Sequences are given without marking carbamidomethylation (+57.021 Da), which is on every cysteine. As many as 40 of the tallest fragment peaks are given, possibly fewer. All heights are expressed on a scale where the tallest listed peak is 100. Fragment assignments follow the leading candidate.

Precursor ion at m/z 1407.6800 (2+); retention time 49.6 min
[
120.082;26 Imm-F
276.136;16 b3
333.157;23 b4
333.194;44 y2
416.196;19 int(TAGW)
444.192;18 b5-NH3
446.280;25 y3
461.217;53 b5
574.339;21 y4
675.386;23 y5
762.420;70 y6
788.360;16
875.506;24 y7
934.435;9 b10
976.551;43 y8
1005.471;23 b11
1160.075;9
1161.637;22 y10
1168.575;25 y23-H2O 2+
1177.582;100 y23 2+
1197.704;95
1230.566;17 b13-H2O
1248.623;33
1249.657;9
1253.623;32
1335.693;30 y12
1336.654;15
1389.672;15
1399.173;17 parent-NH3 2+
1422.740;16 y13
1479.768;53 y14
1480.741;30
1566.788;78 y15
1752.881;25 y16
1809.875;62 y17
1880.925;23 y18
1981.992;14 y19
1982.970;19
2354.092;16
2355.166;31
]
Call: AGFGQPSSTTAGWSGSSSGQTLSTQLWK
Confidence in the match: confident, 99%
Could also be: none in contention
Calculated monoisotopic mass: 2813.3257 Da; Precursor error: +7.0 ppm; Matched intensity: 74%; Backbone bonds with an ion: 19 of 27; Order not fixed by the main ion series: A1-F3, P6-T9, G19-Q20, W27-K28

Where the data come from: Derived from Homo sapiens. Fragmentation used: HCD.